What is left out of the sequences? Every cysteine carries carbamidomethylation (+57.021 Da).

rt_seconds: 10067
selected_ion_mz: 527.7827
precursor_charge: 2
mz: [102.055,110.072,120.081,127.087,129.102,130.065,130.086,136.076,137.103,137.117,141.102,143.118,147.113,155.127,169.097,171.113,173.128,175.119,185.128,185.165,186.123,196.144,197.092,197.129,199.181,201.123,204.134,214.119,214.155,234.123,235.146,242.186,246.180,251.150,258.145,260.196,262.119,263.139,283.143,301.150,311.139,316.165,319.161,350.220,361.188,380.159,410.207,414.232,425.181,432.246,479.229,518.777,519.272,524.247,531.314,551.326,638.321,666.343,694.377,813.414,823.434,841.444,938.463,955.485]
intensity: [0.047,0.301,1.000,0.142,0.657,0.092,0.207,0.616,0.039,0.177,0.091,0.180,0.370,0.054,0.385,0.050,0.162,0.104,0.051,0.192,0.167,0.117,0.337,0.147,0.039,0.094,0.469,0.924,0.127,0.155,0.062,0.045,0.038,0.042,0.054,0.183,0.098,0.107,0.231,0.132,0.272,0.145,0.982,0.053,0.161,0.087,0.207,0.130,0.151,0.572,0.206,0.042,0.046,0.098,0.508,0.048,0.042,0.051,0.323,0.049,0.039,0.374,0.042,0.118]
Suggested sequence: VNFYVIN[Deamidated]GK
Certainty: 0.99
Chemical formula: C50H75N11O14 | Mass error: +1.3 ppm | Intensity explained: 72% | Backbone bonds with an ion: 8 of 8 | From protein: Nuclear factor of activated T-cells, cytoplasmic 2 (NFATC2, Q13469) | Precursor neutral mass: 1053.551 Da | Residues whose order the peaks leave open: none
Matched peaks:
147.11: y1
204.13: y2
319.16: y3
432.25: y4
531.31: y5
694.38: y6
841.44: y7
955.49: y8
214.12: b2
361.19: b3
524.25: b4
129.10: y1-H2O
130.09: y1-NH3
301.15: y3-H2O
414.23: y4-H2O
938.46: y8-NH3
197.09: b2-NH3
186.12: a2
518.78: precursor-H2O^2
519.27: precursor-NH3^2
234.12: NF-CO internal
235.15: YV-CO internal
262.12: NF internal
263.14: YV internal
283.14: FY-CO internal
311.14: FY internal
410.21: FYV internal
425.18: NFY internal
120.08: F immonium
136.08: Y immonium

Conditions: The sample originates from Homo sapiens. Experimental condition: material: formalin-fixed paraffin-embedded tumor tissue; clinical group: diffuse large B-cell lymphoma; mixed: patient tumor and super-SILAC cell line standard; extract: tryptic peptides, strong anion exchange fractionation. Proteins were digested with trypsin. Fragmentation by HCD.